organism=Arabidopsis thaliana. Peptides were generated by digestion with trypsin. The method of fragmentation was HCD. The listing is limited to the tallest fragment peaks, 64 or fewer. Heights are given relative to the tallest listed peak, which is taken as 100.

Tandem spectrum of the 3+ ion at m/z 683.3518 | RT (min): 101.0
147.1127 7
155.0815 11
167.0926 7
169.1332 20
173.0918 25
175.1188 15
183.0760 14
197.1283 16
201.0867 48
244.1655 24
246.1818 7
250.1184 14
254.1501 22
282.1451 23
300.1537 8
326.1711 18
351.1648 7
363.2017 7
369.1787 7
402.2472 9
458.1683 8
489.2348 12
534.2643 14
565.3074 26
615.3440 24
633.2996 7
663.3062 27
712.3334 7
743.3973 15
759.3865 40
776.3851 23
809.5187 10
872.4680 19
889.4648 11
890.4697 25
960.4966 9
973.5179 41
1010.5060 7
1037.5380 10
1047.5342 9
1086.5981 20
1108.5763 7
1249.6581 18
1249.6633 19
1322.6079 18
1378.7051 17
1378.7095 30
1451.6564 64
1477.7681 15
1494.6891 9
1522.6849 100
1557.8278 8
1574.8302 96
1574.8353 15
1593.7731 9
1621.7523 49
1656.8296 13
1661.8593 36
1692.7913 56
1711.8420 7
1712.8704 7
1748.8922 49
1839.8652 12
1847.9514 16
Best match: EAVSSPVEYLTLH[+57.0215]YQVR, probability 0.90
PTMs: carbamidomethylation on H13; Formula: C92H142N24O29; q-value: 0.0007; Organism: Arabidopsis thaliana; Observed mass: 2047.034 Da
Explained peaks: y12 at 1574.8302, y14 at 1748.8922, b2 at 201.0867, y7 at 973.5179, y5 at 759.3865, y13 at 1661.8593, y10 at 1378.7095, y4 at 565.3074, a2 at 173.0918, b3-H2O at 282.1451, PV-CO internal at 169.1332, y8 at 1086.5981, y9 at 1249.6633, y6 at 872.4680, PVE internal at 326.1711, PV internal at 197.1283, y15 at 1847.9514, y1 at 175.1188, y11 at 1477.7681, b2-H2O at 183.0760, PVEY internal at 489.2348, y3 at 402.2472, b3 at 300.1537, b4-H2O at 369.1787